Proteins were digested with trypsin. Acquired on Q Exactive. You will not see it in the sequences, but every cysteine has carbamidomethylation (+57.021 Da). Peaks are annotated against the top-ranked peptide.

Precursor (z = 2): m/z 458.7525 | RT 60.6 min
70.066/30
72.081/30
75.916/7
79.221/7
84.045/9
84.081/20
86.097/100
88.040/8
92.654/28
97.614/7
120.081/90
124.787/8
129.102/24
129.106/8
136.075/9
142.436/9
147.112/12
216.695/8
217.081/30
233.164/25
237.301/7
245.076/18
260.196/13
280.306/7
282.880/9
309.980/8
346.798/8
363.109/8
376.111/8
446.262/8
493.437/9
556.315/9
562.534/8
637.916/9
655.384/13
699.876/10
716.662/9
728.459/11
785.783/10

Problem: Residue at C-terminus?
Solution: Lysine, symbol K.

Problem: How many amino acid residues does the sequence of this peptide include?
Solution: It contains 8 residues.

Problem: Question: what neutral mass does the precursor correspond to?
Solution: With 1.00728 as the proton mass, (m/z − 1.00728) × 2 = 915.490 Da.

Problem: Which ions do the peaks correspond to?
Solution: 147.112 y1+ +K | 260.196 y2+ +I | 446.262 y4+ +GE | 245.076 b2+ +DE | 129.102 y1-H2O+ | 88.040 a1+ | 217.081 a2+ | 84.045 immonium E-H2O | 84.081 immonium K-NH3 | 86.097 immonium L/I

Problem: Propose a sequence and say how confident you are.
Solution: DELIGEIK [very likely, 95%]

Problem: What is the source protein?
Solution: D-3-phosphoglycerate dehydrogenase (PHGDH, A0A671YUI3), residues 39 to 46.

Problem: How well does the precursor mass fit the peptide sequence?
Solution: Referenced to the computed m/z of 458.7529, the error is -0.9 ppm.